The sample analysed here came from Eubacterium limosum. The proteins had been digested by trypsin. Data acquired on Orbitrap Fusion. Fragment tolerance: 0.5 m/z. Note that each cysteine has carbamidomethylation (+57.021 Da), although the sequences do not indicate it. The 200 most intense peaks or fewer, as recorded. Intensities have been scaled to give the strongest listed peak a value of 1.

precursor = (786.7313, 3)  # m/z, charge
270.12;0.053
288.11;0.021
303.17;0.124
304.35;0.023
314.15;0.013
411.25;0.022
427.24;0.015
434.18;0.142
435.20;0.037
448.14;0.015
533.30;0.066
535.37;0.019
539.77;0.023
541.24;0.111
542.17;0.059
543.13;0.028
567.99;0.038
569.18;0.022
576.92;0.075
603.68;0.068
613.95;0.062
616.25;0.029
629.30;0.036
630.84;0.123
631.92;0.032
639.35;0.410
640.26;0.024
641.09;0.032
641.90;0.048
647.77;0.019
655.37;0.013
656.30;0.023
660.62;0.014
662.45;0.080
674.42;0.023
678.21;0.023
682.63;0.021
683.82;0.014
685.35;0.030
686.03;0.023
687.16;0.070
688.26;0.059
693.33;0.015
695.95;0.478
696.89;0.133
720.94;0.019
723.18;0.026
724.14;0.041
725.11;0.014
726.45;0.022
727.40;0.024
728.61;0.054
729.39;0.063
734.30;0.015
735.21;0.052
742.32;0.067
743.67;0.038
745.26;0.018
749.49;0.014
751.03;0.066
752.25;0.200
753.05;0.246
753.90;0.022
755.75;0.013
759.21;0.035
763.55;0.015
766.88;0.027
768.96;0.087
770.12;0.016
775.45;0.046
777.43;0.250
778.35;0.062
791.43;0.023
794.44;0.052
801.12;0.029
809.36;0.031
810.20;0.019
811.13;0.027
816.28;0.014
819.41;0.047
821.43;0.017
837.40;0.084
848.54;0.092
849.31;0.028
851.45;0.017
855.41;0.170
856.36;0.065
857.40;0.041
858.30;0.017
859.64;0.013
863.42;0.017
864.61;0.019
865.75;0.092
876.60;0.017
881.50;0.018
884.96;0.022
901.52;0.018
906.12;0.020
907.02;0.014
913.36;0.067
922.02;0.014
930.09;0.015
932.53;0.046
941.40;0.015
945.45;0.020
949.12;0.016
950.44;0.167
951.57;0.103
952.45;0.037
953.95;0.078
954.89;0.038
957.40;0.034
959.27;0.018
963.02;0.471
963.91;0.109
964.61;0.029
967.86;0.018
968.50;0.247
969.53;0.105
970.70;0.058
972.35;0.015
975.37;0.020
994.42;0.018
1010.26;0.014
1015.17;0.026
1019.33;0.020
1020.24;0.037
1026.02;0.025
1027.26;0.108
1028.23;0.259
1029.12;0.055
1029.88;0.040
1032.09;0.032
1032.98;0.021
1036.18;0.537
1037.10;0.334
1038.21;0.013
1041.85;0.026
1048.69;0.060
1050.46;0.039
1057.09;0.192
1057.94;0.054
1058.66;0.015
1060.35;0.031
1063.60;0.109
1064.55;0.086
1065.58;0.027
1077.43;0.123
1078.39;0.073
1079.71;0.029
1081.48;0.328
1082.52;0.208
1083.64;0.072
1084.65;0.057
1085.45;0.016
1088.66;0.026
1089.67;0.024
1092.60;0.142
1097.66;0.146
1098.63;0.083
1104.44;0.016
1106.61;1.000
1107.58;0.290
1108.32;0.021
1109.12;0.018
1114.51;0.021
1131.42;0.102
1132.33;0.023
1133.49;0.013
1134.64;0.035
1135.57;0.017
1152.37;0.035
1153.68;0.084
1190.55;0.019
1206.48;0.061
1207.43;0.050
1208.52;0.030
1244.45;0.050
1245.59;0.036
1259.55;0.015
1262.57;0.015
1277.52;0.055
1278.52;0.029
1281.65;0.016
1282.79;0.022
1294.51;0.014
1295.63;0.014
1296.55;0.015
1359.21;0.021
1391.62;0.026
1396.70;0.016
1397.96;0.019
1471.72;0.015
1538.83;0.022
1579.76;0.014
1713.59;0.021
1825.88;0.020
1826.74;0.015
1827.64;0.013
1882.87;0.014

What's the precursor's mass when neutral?
2357.172 Da, obtained as 3 × (m/z − 1.00728).

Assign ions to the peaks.
- 303.17: y3
- 434.18: y4
- 533.30: y5
- 662.45: y6
- 777.43: y7
- 1077.43: y10
- 1206.48: y11
- 1277.52: y12
- 639.35: y12(2+)
- 695.95: y13(2+)
- 752.25: y14(2+)
- 865.75: y16(2+)
- 1036.18: y19(2+)
- 1092.60: y20(2+)
- 288.11: b3
- 629.30: b6
- 742.32: b7
- 855.41: b8
- 968.50: b9
- 1081.48: b10
- 541.24: b10(2+)
- 913.36: b17(2+)
- 963.02: b18(2+)
- 1057.09: b20(2+)
- 1106.61: b21(2+)
- 270.12: b3-H2O
- 837.40: b8-H2O
- 950.44: b9-H2O
- 1063.60: b10-H2O
- 1134.64: b11-H2O
- 1097.66: b21-H2O(2+)
- 848.54: y8 or b16(2+)
- 435.20: y4+i
- 778.35: y7+i
- 856.36: b8+i
- 951.57: b9-H2O+i
- 969.53: b9+i
- 1064.55: b10-H2O+i
- 1078.39: y10+i
- 1082.52: b10+i
- 1135.57: b11-H2O+i
- 1207.43: y11+i
- 1278.52: y12+i

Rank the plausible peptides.
SSLPDELLIIAEDNADEVMGVK [almost certain, 99%]

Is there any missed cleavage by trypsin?
Count: 0.